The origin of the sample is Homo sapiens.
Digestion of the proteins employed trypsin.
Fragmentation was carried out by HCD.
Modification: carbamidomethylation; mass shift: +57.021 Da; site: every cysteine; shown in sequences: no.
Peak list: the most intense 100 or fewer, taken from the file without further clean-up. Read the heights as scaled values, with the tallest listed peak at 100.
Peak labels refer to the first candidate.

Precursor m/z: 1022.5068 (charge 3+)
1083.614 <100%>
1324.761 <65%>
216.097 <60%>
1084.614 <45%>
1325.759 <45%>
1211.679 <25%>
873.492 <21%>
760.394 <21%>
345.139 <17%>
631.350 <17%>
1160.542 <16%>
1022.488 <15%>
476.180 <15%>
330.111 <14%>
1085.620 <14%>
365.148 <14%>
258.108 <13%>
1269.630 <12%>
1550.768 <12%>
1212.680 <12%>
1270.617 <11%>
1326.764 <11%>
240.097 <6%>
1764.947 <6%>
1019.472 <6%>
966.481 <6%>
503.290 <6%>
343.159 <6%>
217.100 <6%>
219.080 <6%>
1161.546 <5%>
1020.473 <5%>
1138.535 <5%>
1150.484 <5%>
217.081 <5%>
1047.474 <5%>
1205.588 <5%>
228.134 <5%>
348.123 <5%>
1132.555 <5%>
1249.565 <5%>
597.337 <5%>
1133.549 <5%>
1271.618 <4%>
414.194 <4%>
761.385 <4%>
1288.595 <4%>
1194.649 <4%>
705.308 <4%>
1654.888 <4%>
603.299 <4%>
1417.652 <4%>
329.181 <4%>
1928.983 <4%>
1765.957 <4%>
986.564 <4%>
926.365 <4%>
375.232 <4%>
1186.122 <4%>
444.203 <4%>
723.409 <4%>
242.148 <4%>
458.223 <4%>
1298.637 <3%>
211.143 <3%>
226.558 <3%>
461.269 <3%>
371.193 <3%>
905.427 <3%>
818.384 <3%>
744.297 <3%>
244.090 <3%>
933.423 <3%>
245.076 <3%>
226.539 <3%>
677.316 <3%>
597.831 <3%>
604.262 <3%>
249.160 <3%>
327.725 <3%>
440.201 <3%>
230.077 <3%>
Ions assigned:
* 375.232 = y3 +SLR
* 503.290 = y5 +GA
* 631.350 = y6 +Q
* 760.394 = y7 +E
* 873.492 = y8 +L
* 986.564 = y9 +L
* 1083.614 = y10 +P
* 1211.679 = y11 +Q
* 1324.761 = y12 +L
* 1194.649 = y11-NH3
* 597.337 = y11-H2O²⁺
* 597.831 = y11-NH3²⁺
* 744.297 = b6-NH3
* 211.143 = internal-PL
* 216.097 = internal-GAS
* 217.081 = internal-SE
* 228.134 = internal-LN
* 230.077 = internal-ND
* 240.097 = internal-EQ-H2O
* 242.148 = internal-QL
* 258.108 = internal-EQ
* 329.181 = internal-GASL
* 343.159 = internal-LND
* 345.139 = internal-SEQ
* 371.193 = internal-EQL
* 458.223 = internal-SEQL
* 217.100 = internal-GAS 13C
* 1084.614 = y10 13C
* 1085.620 = y10 13C2
* 1212.680 = y11 13C
* 1325.759 = y12 13C
* 1326.764 = y12 13C2
Call: [Acetyl]-M[Oxidation]SEQLNDLTYDMEILQPLLEQGASLR (about even, 50%); alternatively [Acetyl]-MSEQLNDLTYDM[Oxidation]EILQPLLEQGASLR (less likely, 35%)
Localization is not certain.
Source protein: Multimerin-1 (MMRN1, Q13201)
Location: 635-660
Observed mass: 3064.499 Da